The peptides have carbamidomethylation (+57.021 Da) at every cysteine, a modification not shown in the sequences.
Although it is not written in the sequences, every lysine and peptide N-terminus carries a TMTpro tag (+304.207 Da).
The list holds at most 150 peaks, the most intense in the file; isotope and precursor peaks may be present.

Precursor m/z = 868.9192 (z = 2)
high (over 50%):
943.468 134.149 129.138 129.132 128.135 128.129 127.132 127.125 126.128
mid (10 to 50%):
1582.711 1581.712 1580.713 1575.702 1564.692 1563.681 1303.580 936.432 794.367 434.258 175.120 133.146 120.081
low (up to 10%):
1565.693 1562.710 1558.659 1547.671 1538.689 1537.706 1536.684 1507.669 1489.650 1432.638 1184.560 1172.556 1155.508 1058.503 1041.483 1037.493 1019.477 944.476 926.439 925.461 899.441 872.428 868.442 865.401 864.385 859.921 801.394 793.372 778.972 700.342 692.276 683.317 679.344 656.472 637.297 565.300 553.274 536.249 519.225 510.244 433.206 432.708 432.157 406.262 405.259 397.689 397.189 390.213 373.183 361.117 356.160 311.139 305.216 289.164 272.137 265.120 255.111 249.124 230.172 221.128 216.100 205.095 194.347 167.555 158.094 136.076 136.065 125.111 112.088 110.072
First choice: EMNDAATFYTNR 99%
PTMs: only the fixed ones
Elemental formula: C68[13C]7H114N18[15N]2O25S
Theoretical neutral mass: 1735.8160 Da
Precursor mass error: +4.5 ppm
Share of listed intensity explained: 81%
Neutral mass: 1735.824 Da
Stretches of unproven order: none
Peaks accounted for: 126.128 reporter ion, 128.135 reporter ion, 127.125 reporter ion, 127.132 reporter ion, 128.129 reporter ion, 129.138 reporter ion, 943.468 y8, 129.132 reporter ion, 134.149 reporter ion, 175.120 y1, 794.367 b4, 1303.580 y11, 434.258 b1, 133.146 reporter ion, 120.081 imm. F, 936.432 b6, 865.401 b5, 700.342 y5, 1172.556 y10, 136.076 imm. Y, 373.183 y3-NH3, 272.137 y2-NH3, 872.428 y7, 1058.503 y9, 536.249 y4-NH3, 1019.477 b7-H2O, 1041.483 y9-NH3, 1562.710 b11, 289.164 y2, 553.274 y4, 1037.493 b7, 406.262 a1, 390.213 y3, 565.300 b2, 944.476 y8 isotope, 801.394 y6, 925.461 y8-H2O, 1155.508 y10-NH3, 112.088 imm. R-NH3, 361.117 internal MND, 216.100 internal TN, 1184.560 b8, 679.344 b3, 158.094 y1-NH3, 305.216 tag ion, 249.124 internal TF, 265.120 internal YT, 859.921 p-H2O^2, 926.439 y8-NH3, 432.157 internal MNDA, 311.139 internal FY, 683.317 y5-NH3, 221.128 internal TF-CO

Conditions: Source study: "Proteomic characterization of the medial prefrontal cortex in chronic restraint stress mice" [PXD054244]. This one is from Mus musculus. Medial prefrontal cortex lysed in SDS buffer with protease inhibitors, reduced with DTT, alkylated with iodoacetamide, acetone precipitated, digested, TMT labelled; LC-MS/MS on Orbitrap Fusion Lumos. Sample details: material: medial prefrontal cortex. The proteins had been digested by trypsin. Measurements were performed with Orbitrap Fusion Lumos as the instrument.